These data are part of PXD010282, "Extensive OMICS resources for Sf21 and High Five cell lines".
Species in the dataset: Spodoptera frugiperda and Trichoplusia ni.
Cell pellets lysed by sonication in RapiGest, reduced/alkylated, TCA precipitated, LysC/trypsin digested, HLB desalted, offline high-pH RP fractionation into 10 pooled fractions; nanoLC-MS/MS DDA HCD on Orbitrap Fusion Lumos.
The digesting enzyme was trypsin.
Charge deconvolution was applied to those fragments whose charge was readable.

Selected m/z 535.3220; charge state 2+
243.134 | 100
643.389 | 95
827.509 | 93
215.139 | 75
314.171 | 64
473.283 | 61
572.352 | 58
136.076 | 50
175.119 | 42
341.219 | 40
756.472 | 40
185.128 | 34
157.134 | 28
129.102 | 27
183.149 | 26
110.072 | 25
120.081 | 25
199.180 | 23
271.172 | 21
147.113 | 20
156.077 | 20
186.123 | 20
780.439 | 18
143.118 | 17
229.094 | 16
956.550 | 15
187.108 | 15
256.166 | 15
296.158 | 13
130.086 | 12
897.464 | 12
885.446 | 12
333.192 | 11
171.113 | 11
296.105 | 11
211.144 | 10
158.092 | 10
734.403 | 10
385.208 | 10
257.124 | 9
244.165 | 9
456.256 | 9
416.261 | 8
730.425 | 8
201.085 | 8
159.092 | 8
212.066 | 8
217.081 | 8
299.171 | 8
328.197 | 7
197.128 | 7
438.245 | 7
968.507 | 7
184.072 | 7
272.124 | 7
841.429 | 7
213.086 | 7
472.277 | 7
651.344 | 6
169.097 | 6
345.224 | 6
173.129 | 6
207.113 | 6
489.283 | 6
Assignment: LEALAVGAGLR (0.99)
Chemical formula: C47H84N14O14; Precursor mass error: +0.3 ppm; Measured neutral mass: 1068.629 Da; Stretches of unproven order: G9-L10
Assignments: 143.12 internal-AV-CO, 157.13 internal-AL-CO, 158.09 y1-NH3, 171.11 internal-AV, 175.12 y1, 185.13 internal-AL, 201.09 internal-EA, 215.14 a2, 243.13 b2, 256.17 internal-ALA, 296.16 b3-H2O, 299.17 internal-AVGA, 314.17 b3, 328.20 y3-NH3, 341.22 internal-LAVG, 345.22 y3, 385.21 internal-EALA, 416.26 y4, 456.26 y5-NH3, 473.28 y5, 572.35 y6, 643.39 y7, 756.47 y8, 827.51 y9, 956.55 y10